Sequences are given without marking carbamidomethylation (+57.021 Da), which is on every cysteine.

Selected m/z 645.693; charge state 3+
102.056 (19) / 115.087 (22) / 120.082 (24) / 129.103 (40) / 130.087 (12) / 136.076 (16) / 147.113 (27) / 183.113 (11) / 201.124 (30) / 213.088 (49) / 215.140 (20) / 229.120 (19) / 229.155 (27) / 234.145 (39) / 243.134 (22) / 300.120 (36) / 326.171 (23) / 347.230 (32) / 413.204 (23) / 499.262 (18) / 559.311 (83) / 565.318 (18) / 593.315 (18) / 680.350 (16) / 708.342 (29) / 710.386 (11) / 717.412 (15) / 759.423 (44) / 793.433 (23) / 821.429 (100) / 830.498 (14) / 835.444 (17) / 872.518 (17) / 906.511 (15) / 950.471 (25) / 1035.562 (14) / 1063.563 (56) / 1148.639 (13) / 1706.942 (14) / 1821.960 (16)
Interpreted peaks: {"147.113": "y1", "234.145": "y2", "347.230": "y3", "559.311": "y5", "759.423": "y7", "872.518": "y8", "1706.942": "y15", "1821.960": "y16", "229.120": "b2", "499.262": "b4", "821.429": "b7", "1063.563": "b9", "129.103": "y1-H2O", "130.087": "y1-NH3", "710.386": "y13-NH3^2", "201.124": "a2", "793.433": "a7", "1035.562": "a9", "213.088": "int PD", "215.140": "int IE-CO", "243.134": "int IE", "300.120": "int SPD", "326.171": "int PDL", "413.204": "int LSPD", "102.056": "immonium E"}
Hits:
* IDNRPPQIEILSPDLSK (confidence 98%)
Chemical formula: C85H143N23O28
Calculated monoisotopic mass: 1934.0473 Da
Cleavages seen: 10 of 16
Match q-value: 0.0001

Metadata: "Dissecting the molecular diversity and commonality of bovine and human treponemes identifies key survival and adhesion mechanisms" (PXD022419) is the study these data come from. The enzyme used for digestion was trypsin. Acquisition instrument: Q Exactive.